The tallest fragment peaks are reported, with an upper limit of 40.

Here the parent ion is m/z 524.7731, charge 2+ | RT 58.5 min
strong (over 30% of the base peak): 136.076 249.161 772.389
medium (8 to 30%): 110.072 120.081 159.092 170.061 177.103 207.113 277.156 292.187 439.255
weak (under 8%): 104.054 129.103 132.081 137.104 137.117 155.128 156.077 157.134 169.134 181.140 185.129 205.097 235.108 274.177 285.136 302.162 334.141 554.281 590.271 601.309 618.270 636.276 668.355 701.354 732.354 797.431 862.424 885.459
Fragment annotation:
155.128: y1 +K(+8.01)
292.187: y2 +H
439.255: y3 +F
554.281: y4 +D
701.354: y5 +F
772.389: y6 +A
277.156: b2 +YI
137.117: y1-H2O
274.177: y2-H2O
249.161: a2
157.134: IA-CO internal
185.129: IA internal
285.136: FH internal
334.141: AFD internal
110.072: Imm-H
120.081: Imm-F
136.076: Imm-Y
Suggested sequence: YIAFDFHK(+8.01) (99%)
PTMs: a heavy SILAC label on K8
Chemical formula: C46[13C]6H69N9[15N]2O12
Precursor mass error: +4.5 ppm
Bond coverage: 6 of 7
From protein: Phosphatidylinositol-3-phosphatase SAC1 (SACM1L, Q9NTJ5)

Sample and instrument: Organism: Homo sapiens. The proteins were cleaved with trypsin. Tandem mass spectra were obtained on Q Exactive by means of HCD fragmentation.